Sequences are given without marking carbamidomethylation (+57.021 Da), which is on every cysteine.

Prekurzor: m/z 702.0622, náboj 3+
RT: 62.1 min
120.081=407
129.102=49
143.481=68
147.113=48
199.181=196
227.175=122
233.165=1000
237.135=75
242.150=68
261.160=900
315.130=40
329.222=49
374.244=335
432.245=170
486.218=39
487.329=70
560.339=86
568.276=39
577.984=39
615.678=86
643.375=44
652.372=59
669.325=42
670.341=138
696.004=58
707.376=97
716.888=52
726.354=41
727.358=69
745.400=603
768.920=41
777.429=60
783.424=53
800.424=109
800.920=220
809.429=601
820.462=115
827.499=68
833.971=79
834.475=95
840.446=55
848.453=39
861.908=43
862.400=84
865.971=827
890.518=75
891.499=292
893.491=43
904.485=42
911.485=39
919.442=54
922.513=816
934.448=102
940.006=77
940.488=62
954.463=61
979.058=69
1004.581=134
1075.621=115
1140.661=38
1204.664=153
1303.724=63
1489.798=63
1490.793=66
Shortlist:
#1 FLILQGEVEAIALM[Oxidation]KPTSK: very strong, 99%
Molecular formula: C96H162N22O28S
Calculated mass: 2103.1650 Da
Explained intensity: 85%
Source protein: Chromosome condensation protein dpy-27 (dpy-27, P48996)
Location: 234-252
Taxon: Caenorhabditis elegans
Neutral mass: 2103.165 Da
Residues whose order the peaks leave open: P16-S18
Labelled peaks:
120.081: immonium F
129.102: y1-H2O+
147.113: y1+
199.181: int LI-CO
227.175: int LI
233.165: a2+
242.150: int LQ
261.160: b2+
315.130: int QGE
374.244: b3+
432.245: y4+
487.329: b4+
560.339: y5+
643.375: y6-CH4SO+
652.372: y12++
707.376: y6+
716.888: y13++
745.400: y14++
777.429: y15-CH4SO++
800.424: y15-H2O++
800.920: y15-NH3++
809.429: y15++
820.462: y7+
827.499: y8-CH4SO+
833.971: y16-CH4SO++
834.475: y16-CH4SO++ isotope
865.971: y16++
890.518: y17-CH4SO++
891.499: y8+
922.513: y17++
979.058: y18++
1004.581: y9+
1075.621: y10+
1140.661: y11-CH4SO+
1204.664: y11+
1303.724: y12+
1489.798: y14+
1490.793: y14+ isotope

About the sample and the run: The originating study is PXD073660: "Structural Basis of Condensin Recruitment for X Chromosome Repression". The sample was taken from Caenorhabditis elegans. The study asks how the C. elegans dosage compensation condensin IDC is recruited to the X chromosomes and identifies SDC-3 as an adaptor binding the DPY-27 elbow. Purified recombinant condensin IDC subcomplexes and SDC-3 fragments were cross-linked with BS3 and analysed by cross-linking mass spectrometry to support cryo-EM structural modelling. Protease for the digest: trypsin. What were the spectra measured on? Orbitrap Ascend.